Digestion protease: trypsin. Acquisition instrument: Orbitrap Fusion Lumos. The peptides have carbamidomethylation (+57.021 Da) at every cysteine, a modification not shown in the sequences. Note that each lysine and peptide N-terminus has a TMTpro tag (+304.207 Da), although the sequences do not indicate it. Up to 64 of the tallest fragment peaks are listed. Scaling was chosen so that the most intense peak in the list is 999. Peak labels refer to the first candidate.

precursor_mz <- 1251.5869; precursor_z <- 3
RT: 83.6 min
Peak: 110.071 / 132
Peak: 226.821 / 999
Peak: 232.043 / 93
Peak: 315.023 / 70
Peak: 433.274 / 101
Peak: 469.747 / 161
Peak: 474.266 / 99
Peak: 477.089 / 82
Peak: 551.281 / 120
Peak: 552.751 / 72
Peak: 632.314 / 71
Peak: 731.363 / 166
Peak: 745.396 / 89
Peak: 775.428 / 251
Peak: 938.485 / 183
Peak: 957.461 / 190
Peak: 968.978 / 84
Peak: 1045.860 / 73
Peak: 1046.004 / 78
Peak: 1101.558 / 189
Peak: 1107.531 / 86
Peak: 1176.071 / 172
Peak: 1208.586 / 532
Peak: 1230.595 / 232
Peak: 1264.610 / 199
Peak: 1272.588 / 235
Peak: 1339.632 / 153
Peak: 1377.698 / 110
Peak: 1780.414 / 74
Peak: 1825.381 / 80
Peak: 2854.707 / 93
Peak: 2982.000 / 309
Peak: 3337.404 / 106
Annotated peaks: 110.071 immonium H; 433.274 b1; 474.266 y4; 552.751 y10²⁺; 731.363 y7; 775.428 b4; 938.485 b5; 957.461 y9; 1101.558 b6; 1208.586 y12-CH4SO; 1264.610 b7; 1272.588 y12; 1339.632 y13-CH4SO; 1377.698 b8
Sequence: QENVYYYITTLNENYHMPAM[+15.9949]PEGAEEGIR (high)
Molecular formula: C159[13C]7H247N39[15N]2O54S2; Calculated monoisotopic mass: 3751.7459 Da; Share of listed intensity explained: 46%; Observed mass: 3751.739 Da; Order not shown by the fragments: E2-V4, T9-M17, P18-A19, P21-E22, G23-E25, E26-R29